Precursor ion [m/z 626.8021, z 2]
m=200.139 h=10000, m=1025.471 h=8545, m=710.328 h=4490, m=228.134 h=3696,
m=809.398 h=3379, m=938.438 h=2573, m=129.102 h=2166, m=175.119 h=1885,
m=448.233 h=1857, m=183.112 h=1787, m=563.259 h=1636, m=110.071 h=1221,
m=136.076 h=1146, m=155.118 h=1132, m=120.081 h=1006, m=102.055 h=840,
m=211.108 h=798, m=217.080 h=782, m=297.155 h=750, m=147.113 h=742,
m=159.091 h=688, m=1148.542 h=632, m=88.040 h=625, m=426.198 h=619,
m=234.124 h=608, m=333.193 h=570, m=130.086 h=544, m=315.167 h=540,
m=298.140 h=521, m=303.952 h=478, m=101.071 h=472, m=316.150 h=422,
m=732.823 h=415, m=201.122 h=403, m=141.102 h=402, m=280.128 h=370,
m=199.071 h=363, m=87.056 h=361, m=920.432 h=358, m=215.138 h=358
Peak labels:
87.056  a(1)
88.040  imm D
102.055  imm E
120.081  imm F
175.119  y(1)
183.112  int LS-H2O
199.071  int SE-H2O
200.139  a(2)
201.122  int LS
211.108  b(2)-NH3
217.080  int SE
228.134  b(2)
297.155  b(3)-H2O
298.140  b(3)-NH3
315.167  b(3)
316.150  int SEV
426.198  b(4)-H2O
448.233  y(3)
563.259  y(4)
710.328  y(5)
809.398  y(6)
920.432  y(7)-H2O
938.438  y(7)
1025.471  y(8)
Call: NLSEVFDC[Carbamidomethyl]IR (99%)
Modifications: carbamidomethylation on C8
Chemical formula: C53H85N15O18S
Backbone bonds with an ion: 7 of 9
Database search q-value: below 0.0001
Species: Mus musculus
Observed mass: 1251.590 Da
Residues whose order the peaks leave open: N1-L2, C8-I9

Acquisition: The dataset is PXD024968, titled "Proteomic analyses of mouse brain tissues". Sample source (organism): Mus musculus. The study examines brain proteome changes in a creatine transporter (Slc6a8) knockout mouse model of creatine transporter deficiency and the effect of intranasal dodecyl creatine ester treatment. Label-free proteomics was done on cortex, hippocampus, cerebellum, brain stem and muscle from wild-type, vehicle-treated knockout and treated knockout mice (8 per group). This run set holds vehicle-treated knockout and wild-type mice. Tissue proteins run briefly into an SDS-PAGE gel, single band excised, trypsin digested; label-free shotgun LC-MS/MS on a Q Exactive HF; Mascot search against mouse SwissProt. Cleavage enzyme: trypsin. Data were collected with HCD fragmentation on Q Exactive HF.